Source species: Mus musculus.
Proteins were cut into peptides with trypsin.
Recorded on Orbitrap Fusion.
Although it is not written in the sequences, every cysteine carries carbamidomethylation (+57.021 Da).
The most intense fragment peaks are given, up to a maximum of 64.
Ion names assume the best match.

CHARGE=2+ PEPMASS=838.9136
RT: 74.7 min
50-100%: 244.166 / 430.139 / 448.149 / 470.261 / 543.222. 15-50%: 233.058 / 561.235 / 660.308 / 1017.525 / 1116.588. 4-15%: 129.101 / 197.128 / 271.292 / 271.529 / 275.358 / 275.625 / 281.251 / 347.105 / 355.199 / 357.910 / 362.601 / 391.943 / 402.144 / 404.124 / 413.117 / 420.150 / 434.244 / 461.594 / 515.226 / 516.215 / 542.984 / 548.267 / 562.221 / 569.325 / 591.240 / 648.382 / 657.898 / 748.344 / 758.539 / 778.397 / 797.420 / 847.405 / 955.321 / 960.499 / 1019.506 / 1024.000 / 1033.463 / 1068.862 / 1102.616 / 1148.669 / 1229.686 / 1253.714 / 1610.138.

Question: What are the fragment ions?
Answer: 129.101 (y1-H2O) | 197.128 (int(VP)) | 233.058 (b2) | 244.166 (y2) | 347.105 (b3) | 355.199 (y3-H2O) | 430.139 (b4-H2O) | 448.149 (b4) | 470.261 (y4) | 543.222 (b5-H2O) | 561.235 (b5) | 569.325 (y5) | 660.308 (b6) | 960.499 (y8) | 1017.525 (y9) | 1116.588 (y10) | 1229.686 (y11)

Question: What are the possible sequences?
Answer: [Formyl]-GM[Oxidation]NTLVGYDLVPEPK
Reliability: probable, 90%

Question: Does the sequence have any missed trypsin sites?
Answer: Count: 0.